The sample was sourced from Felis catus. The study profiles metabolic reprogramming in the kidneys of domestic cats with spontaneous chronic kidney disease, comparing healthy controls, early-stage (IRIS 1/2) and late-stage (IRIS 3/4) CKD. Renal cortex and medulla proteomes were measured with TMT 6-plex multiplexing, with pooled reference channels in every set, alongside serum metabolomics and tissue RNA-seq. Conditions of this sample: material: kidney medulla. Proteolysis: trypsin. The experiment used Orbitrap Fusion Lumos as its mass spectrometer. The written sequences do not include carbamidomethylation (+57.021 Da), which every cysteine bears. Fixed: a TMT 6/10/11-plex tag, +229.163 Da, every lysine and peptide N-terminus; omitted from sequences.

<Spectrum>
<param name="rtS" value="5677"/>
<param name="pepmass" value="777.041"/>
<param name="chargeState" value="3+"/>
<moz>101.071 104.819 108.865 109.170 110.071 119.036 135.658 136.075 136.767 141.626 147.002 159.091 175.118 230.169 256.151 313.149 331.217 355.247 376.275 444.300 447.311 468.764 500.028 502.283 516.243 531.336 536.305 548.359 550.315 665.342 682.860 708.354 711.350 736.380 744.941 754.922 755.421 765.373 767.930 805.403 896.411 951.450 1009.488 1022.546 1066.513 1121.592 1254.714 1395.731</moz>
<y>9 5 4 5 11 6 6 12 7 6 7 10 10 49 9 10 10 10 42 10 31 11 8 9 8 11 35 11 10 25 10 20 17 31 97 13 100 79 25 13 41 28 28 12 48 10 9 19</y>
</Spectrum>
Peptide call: ASNYACLGPSQWGGDCK 0.99
Modifications: only the fixed ones; Monoisotopic mass: 2328.1033 Da; Intensity explained: 48%; Bonds covered: 11 of 16; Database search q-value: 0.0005; Protein match: Carbonic anhydrase (CA4, A0ABI7XS31); Position in protein: 31-47; Species: Felis catus; Observed mass: 2328.101 Da; Order not fixed by the main ion series: A1-N3, P9-Q11, G14-D15
Explained peaks: imm(Q) = 101.071 | imm(Y) = 136.075 | imm(W) = 159.091 | intact tag = 230.169 | internal PSQ = 313.149 | y1 = 376.275 | b3 = 502.283 | y2 = 536.305 | b4 = 665.342 | y4 = 708.354 | b5 = 736.380 | y5 = 765.373 | b6 = 896.411 | y6 = 951.450 | b7 = 1009.488 | b8 = 1066.513